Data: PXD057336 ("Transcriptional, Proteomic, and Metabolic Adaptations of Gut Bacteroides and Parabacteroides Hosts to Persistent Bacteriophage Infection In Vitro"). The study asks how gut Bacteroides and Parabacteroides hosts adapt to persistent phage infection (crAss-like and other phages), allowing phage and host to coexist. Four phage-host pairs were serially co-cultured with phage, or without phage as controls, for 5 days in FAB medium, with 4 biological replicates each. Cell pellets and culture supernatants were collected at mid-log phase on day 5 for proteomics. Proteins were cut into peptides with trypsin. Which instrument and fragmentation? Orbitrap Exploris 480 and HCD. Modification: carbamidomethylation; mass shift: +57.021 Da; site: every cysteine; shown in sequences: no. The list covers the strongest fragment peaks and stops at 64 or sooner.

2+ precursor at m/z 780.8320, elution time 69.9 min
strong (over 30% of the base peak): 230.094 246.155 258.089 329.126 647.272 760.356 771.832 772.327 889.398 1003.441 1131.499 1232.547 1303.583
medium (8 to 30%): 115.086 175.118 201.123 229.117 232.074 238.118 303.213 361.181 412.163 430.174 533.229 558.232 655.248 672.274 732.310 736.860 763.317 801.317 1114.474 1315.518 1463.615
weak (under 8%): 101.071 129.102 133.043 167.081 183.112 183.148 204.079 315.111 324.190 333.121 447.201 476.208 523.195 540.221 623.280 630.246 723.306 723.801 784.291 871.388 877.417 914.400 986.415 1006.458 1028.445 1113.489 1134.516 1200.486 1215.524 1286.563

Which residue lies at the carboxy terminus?
R = arginine.

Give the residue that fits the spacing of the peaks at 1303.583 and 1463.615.
The two peaks differ by 160.032; this matches cysteine (C) with carbamidomethylation, residue mass 160.031.

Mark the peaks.
- y1 +R, 175.118
- y2 +A, 246.155
- y3 +D, 361.181
- y4 +D, 476.208
- y5 +G, 533.229
- y6 +N, 647.272
- y7 +L, 760.356
- y8 +E, 889.398
- y9 +N, 1003.441
- y10 +Q, 1131.499
- y11 +T, 1232.547
- y12 +A, 1303.583
- y13 +C, 1463.615
- y13++, 732.310
- b2 +PC, 258.089
- b3 +A, 329.126
- b4 +T, 430.174
- b5 +Q, 558.232
- b6 +N, 672.274
- b7 +E, 801.317
- b8 +L, 914.400
- b9 +N, 1028.445
- b11 +GD, 1200.486
- b12 +D, 1315.518
- y6-NH3, 630.246
- y8-H2O, 871.388
- y9-NH3, 986.415
- y10-H2O, 1113.489
- y10-NH3, 1114.474
- y11-NH3, 1215.524
- y12-NH3, 1286.563
- y13-H2O++, 723.306
- y13-NH3++, 723.801
- b4-H2O, 412.163
- b5-H2O, 540.221
- b6-NH3, 655.248
- b7-NH3, 784.291
- a2, 230.094
- precursor-H2O++, 771.832
- precursor-NH3++, 772.327
- int(CA-CO), 204.079
- int(CA), 232.074
- int(CAT-H2O), 315.111
- int(CAT), 333.121
- Q immonium, 101.071
- C(cam) immonium, 133.043

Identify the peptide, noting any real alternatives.
PCATQNELNGDDAR - very likely, 90%

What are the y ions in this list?
y1, y2, y3, y4, y5, y6, y7, y8, y9, y10, y11, y12 and y13.